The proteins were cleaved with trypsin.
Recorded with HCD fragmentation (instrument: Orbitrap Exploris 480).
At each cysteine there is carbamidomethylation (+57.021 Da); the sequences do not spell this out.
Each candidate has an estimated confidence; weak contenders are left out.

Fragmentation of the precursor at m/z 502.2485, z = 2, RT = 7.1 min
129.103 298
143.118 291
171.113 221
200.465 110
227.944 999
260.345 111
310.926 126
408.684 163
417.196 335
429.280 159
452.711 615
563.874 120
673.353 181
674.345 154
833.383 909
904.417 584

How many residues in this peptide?
A total of 9 residues.

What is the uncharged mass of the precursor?
It is 1002.482 Da, since (m/z − 1.00728) × 2 gives that value.

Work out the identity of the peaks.
y4 429.280, y6 +DE 673.353, y7 +C 833.383, y7++ 417.196, y8 +A 904.417, y8++ 452.711, b2 +VA 171.113, y1-H2O 129.103, y7-NH3++ 408.684, a2 143.118

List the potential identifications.
VACDEKGPK [0.99]

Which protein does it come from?
Poly(A) binding protein, cytoplasmic 1-like 2A (Pabpc1l2a, A0ABA7IW68, Mus musculus), residues 150 to 158; it is shared, with other genes numbering 1.

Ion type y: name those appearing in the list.
y4, y6, y7 and y8.